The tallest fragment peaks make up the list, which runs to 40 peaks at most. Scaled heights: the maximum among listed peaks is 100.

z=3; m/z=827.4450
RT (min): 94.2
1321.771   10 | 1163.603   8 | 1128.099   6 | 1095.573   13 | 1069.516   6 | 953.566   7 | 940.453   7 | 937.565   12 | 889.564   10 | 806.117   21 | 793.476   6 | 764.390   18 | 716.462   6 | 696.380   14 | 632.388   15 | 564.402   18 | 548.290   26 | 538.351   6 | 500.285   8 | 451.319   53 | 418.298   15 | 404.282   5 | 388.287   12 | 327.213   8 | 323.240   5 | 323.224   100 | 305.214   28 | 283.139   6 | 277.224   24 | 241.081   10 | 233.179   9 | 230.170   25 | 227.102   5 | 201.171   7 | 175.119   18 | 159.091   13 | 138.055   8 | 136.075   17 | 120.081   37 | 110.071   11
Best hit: (tmtpro)-LYDAGRDGFIDLM(ox)ELK(tmtpro) (0.90)
Formula: C99[13C]14H180N22[15N]4O33S; Mass error: -5.9 ppm; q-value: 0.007; Precursor neutral mass: 2479.313 Da
Marked peaks: 451.319: y1, 564.402: y2, 953.566: y5, 418.298: b1, 1095.573: b7, 548.290: b7++, 764.390: b11++, 889.564: y5-CH4SO, 1321.771: y9-CH4SO, 806.117: parent-CH4SO+++, 120.081: imm F, 136.075: imm Y, 305.214: cleaved tag

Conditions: The sample was obtained from Homo sapiens. The digestion used trypsin. Spectra from Orbitrap Exploris 480, fragmentation method HCD.